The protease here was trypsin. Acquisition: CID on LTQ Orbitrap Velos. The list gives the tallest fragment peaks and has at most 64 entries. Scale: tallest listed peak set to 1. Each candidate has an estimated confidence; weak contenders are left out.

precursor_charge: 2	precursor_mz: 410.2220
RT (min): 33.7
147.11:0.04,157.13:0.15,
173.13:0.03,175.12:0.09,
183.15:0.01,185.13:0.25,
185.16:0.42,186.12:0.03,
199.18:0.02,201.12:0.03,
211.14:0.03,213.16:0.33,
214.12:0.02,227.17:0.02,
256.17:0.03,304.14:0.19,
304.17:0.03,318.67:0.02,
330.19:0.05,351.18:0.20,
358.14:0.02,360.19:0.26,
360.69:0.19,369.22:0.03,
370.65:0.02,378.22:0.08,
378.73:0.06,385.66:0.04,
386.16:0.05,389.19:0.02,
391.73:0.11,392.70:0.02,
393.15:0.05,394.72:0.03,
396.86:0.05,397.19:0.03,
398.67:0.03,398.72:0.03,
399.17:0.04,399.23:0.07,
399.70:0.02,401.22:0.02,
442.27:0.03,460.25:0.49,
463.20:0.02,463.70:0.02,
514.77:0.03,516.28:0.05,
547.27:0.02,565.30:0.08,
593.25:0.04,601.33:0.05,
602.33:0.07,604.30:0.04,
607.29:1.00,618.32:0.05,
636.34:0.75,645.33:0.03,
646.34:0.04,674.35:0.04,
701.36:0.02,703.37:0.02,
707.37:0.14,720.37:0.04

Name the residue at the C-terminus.
Arginine, i.e. R.

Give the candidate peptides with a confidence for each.
VLM(ox)GVER
Match confidence: 90%

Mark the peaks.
{"y1+": 175.12, "a2+": 185.16, "b2+": 213.16, "y5++": 304.14, "b3+": 360.19, "y6++": 360.69, "parent-CH4SO++": 378.22, "parent-H2O++": 401.22, "y4+": 460.25, "b5+": 516.28, "y5+": 607.29, "b6+": 645.33, "y6+": 720.37}

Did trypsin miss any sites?
There are none.

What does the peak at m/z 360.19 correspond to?
Identity of m/z 360.19: b3+ - the first 3 residues (VLM), charge 1+.

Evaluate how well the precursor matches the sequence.
The expected m/z is 410.2233, making the error -3.1 ppm.